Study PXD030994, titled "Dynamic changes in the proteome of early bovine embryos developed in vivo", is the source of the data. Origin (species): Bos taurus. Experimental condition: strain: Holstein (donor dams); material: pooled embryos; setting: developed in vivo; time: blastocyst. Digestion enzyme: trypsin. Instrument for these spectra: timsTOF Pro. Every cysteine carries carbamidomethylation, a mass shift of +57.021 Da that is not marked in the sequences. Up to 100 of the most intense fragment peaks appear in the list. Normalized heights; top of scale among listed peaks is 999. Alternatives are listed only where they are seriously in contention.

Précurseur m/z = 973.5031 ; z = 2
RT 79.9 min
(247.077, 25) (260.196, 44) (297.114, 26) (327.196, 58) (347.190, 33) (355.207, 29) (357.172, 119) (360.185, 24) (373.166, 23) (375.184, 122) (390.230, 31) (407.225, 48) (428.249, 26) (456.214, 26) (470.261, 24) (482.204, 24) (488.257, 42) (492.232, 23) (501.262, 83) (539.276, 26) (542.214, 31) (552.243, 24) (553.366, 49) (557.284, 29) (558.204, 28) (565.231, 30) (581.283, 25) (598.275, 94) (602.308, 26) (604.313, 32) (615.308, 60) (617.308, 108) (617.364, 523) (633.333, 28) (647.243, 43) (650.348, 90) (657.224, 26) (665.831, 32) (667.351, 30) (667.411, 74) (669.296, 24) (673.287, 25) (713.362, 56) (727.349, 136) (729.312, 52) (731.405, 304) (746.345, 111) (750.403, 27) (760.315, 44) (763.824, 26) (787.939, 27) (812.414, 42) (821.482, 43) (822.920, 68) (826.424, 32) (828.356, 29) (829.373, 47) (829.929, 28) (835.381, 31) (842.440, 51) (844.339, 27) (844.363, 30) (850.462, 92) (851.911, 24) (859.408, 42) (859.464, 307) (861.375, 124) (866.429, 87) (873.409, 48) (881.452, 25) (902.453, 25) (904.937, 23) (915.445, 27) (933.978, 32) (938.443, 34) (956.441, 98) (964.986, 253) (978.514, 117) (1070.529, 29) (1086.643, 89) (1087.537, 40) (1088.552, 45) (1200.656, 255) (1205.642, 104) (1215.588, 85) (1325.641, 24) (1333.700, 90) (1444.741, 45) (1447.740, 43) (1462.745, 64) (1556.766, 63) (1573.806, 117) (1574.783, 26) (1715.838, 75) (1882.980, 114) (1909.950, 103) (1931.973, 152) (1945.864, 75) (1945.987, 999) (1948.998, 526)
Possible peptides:
* TISAQNMDILQNPLM[Oxidation]IK (prob. 99%)
Calculated mass: 1945.0013 Da | Precursor mass error: -4.9 ppm | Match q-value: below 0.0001 | Source protein: Alpha-N-acetylgalactosaminidase (NAGA, Q58DH9) | Location: 288-304
What each peak is: 260.196: y2 | 407.225: y3 | 470.261: int(DILQ) | 501.262: b5 | 553.366: y5-64 | 598.275: b6-17 | 615.308: b6 | 617.364: y5 | 667.411: y6-64 | 729.312: b7-17 | 731.405: y6 | 746.345: b7 | 822.920: y14^2 | 842.440: y7-17 | 844.339: b8-17 | 859.464: y7 | 861.375: b8 | 866.429: y15^2 | 956.441: b9-18 | 964.986: parent-17^2 | 1087.537: b10 | 1200.656: y10 | 1215.588: b11 | 1556.766: y13-17 | 1573.806: y13 | 1945.987: parent